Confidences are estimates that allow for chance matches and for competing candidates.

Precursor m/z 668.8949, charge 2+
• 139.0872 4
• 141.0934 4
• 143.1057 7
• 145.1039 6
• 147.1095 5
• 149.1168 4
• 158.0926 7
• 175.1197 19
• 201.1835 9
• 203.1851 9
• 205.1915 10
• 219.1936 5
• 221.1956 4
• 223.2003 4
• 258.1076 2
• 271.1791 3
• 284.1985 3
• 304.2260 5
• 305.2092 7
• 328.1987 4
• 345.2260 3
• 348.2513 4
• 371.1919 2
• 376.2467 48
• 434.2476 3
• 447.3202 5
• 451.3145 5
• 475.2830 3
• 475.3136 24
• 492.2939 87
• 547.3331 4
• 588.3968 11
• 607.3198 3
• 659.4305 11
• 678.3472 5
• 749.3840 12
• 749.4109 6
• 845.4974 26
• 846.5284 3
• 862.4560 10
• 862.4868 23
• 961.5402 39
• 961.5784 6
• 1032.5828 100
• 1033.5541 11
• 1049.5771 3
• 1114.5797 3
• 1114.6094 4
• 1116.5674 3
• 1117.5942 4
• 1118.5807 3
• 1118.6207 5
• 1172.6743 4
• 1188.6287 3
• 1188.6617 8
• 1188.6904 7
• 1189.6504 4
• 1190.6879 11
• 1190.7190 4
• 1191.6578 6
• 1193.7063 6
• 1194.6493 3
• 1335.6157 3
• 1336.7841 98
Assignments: 175.1197 y1 +R, 345.2260 y3 +GL, 492.2939 y4 +F, 607.3198 y5 +D, 678.3472 y6 +A, 749.3840 y7 +A, 862.4868 y8 +L, 961.5402 y9 +V, 376.2467 b1 +(itraq8)-A, 475.3136 b2 +V, 588.3968 b3 +L, 659.4305 b4 +A, 845.4974 b6 +AD, 1049.5771 b8 +FG, 158.0926 y1-NH3, 271.1791 y2-NH3, 328.1987 y3-NH3, 348.2513 a1, 447.3202 a2, 1336.7841 p, 258.1076 int. AAD, 371.1919 int. LAAD, 305.2092 intact tag
Proposed peptide: (itraq8)-AVLAADFGLR
Chance of being right: 0.99
Modified residues: an iTRAQ 8-plex tag on the N-terminus
Theoretical neutral mass: 1335.7817 Da
Error: -4.9 ppm
Bonds covered: 9 of 9
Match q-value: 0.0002
Protein's organism: Felis catus
Observed mass: 1335.775 Da
Residues whose order the peaks leave open: none

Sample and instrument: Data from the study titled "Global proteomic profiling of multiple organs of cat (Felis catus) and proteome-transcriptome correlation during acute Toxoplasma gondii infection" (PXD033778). The material is from Felis catus. Recorded for this sample: time: 7 days post-infection. Proteolytic enzyme: trypsin. Run on TripleTOF 5600.